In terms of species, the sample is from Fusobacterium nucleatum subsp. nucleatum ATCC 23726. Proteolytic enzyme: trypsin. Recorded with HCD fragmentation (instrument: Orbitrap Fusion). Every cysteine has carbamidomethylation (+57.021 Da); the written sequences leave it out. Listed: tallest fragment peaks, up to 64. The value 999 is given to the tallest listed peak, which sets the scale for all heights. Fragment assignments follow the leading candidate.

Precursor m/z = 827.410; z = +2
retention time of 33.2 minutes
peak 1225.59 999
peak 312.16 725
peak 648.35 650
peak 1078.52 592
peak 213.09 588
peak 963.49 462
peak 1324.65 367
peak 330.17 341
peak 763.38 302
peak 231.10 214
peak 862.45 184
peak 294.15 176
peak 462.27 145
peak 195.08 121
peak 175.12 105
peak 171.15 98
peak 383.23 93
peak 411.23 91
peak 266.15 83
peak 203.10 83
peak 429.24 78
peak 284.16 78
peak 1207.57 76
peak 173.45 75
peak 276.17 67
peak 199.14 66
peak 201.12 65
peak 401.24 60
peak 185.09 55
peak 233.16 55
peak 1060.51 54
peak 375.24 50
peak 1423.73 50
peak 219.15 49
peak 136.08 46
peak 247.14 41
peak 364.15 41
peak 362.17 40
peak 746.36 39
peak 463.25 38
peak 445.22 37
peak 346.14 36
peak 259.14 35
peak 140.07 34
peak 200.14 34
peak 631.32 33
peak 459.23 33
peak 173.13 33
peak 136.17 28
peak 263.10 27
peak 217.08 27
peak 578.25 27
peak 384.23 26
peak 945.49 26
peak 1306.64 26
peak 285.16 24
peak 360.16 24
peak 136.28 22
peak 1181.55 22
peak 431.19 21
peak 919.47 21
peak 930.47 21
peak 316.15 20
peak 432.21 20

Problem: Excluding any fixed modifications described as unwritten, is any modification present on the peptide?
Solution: The answer is no.

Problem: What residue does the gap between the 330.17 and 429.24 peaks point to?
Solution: Gap: 99.07 | Match: valine (V) | Residue mass: 99.07

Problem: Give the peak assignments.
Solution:
y1 +R 175.12
y2 +T 276.17
y3 +V 375.24
y4 +S 462.27
y5 +W 648.35
y6 +D 763.38
y7 +V 862.45
y8 +T 963.49
y9 +D 1078.52
y10 +F 1225.59
y11 +V 1324.65
y12 +V 1423.73
b2 +ET 231.10
b3 +V 330.17
b4 +V 429.24
y2-NH3 259.14
y5-NH3 631.32
y6-NH3 746.36
y8-H2O 945.49
y9-H2O 1060.51
y10-H2O 1207.57
y11-H2O 1306.64
b2-H2O 213.09
b3-H2O 312.16
b4-H2O 411.23
a2 203.10
a4 401.24
int(VV-CO) 171.15
int(TV-CO) 173.13
int(VV) 199.14
int(TV) 201.12
int(DT) 217.08
int(VF-CO) 219.15
int(VF) 247.14
int(FD) 263.10
int(DTV) 316.15
int(FDT-H2O) 346.14
int(VFD) 362.17
int(FDT) 364.15

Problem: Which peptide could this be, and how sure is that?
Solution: ETVVFDTVDWSVTR 99%

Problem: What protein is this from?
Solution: Metallo-beta-lactamase domain protein (HMPREF0397_1186, D5RDA1), residues 45 to 58.